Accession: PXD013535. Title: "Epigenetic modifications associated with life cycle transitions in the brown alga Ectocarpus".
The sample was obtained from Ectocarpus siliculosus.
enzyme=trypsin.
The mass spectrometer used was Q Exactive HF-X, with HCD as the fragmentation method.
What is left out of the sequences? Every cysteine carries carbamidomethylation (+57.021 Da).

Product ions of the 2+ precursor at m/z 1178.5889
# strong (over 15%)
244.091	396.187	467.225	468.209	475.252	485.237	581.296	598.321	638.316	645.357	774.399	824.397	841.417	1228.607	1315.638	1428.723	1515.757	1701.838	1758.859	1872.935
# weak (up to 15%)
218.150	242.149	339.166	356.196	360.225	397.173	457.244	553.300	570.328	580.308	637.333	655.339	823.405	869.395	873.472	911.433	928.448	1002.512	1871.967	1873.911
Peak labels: y2 218.150; y4 360.225; y5 475.252; y7 645.357; y8 774.399; y9 873.472; y10 1002.512; y12 1228.607; y13 1315.638; y14 1428.723; y15 1515.757; y16 1701.838; y17 1758.859; b2 244.091; b5 485.237; b6 598.321; b7 655.339; b8 841.417; b9 928.448; y5-H2O 457.244; y6-H2O 570.328; b3-H2O 339.166; b4-H2O 396.187; b4-NH3 397.173; b5-H2O 467.225; b5-NH3 468.209; b6-H2O 580.308; b6-NH3 581.296; b7-H2O 637.333; b7-NH3 638.316; b8-H2O 823.405; b8-NH3 824.397; b9-NH3 911.433; internal LGA 242.149; internal NLGA 356.196
Candidate: ENLGALGWSLSPEEVEGLDAAAK
Estimated confidence: 99%
Mods: none | Formula: C103H162N26O37 | Monoisotopic mass: 2355.1594 Da | Mass error: +1.6 ppm | Share of listed intensity explained: 94% | Cleavages seen: 15 of 22 | Taxon: Ectocarpus siliculosus | Residues whose order the peaks leave open: E1-N2, L3-A5, P12-E13, G17-L18, A22-K23